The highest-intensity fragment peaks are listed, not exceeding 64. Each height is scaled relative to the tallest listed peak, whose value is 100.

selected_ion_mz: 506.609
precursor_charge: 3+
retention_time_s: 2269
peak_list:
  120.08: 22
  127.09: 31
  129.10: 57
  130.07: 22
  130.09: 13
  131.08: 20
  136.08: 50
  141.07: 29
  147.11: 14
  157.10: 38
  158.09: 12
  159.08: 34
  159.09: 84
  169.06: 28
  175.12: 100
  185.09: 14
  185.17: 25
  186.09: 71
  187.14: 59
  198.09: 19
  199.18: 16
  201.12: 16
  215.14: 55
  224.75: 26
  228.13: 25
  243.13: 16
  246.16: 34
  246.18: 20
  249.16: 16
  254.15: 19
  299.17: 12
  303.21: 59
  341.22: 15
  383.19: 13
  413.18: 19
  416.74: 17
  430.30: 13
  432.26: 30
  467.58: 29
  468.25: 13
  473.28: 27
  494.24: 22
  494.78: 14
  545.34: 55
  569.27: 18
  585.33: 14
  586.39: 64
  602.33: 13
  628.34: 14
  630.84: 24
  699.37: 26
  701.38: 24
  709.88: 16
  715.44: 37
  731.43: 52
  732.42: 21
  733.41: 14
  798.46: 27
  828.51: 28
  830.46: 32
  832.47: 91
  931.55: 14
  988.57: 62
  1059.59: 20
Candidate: VGTGGSAGVTWLEKR
Probability: 99%
PTMs: none
Molecular formula: C66H108N20O21
Monoisotopic mass: 1516.7998 Da
Explained intensity: 50%
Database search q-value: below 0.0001
Stretches of unproven order: G5-S6
Assignments: 129.10 [a2] | 131.08 [internal GT-CO] | 141.07 [internal GT-H2O] | 157.10 [b2] | 158.09 [y1-NH3] | 159.08 [internal GT] | 159.09 [W immonium] | 175.12 [y1] | 201.12 [internal VT] | 215.14 [internal LE-CO] | 228.13 [internal AGV] | 243.13 [internal LE] | 303.21 [y2] | 416.74 [y6++] | 432.26 [y3] | 494.78 [y8++] | 545.34 [y4] | 569.27 [b8-H2O] | 602.33 [y11++] | 630.84 [y12++] | 709.88 [y14++] | 731.43 [y5] | 832.47 [y6] | 931.55 [y7] | 988.57 [y8] | 1059.59 [y9]

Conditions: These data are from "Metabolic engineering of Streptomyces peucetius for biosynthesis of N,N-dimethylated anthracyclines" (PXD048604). Sample source (organism): Streptomyces peucetius subsp. caesius. Digested with trypsin. The spectra come from Q Exactive HF, and fragmentation was by HCD.